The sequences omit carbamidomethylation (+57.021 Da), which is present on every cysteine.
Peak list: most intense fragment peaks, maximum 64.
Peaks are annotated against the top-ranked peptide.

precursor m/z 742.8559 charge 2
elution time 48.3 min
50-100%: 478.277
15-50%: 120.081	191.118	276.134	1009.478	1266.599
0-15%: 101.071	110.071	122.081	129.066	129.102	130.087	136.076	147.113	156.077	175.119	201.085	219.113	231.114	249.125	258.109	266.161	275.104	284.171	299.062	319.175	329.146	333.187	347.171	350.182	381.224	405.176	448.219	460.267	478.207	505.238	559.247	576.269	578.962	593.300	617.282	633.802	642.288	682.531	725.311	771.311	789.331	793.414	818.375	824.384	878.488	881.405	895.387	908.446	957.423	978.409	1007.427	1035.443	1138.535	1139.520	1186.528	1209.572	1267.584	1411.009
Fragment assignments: 101.071 (GA-CO internal), 110.071 (imm(H)), 120.081 (imm(F)), 129.066 (GA internal), 129.102 (y1-H2O), 130.087 (y1-NH3), 147.113 (y1), 191.118 (a2), 201.085 (AE internal), 219.113 (b2), 258.109 (GAE internal), 266.161 (y2-H2O), 276.134 (b3), 284.171 (y2), 319.175 (a4), 347.171 (b4), 381.224 (y3), 405.176 (FGAE internal), 460.267 (y4-H2O), 478.277 (y4), 559.247 (b6-H2O), 593.300 (y5), 633.802 (y12++), 793.414 (y7), 908.446 (y8), 1007.427 (b10), 1138.535 (y10), 1209.572 (y11), 1266.599 (y12)
Likeliest peptide: AFGAETDSLDPPHK - 99%
Modifications: none
Molecular formula: C65H97N17O23
Error: +2.0 ppm
Share of listed intensity explained: 70%
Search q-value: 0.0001
From protein: Gamma-interferon-inducible lysosomal thiol reductase (AXG93_4139s1100, A0A176VQE1)
Taxon: Marchantia polymorpha
Measured neutral mass: 1483.697 Da

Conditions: Derived from Marchantia polymorpha. The proteins underwent trypsin digestion. Tandem mass spectra were obtained on Q Exactive Plus by means of HCD fragmentation.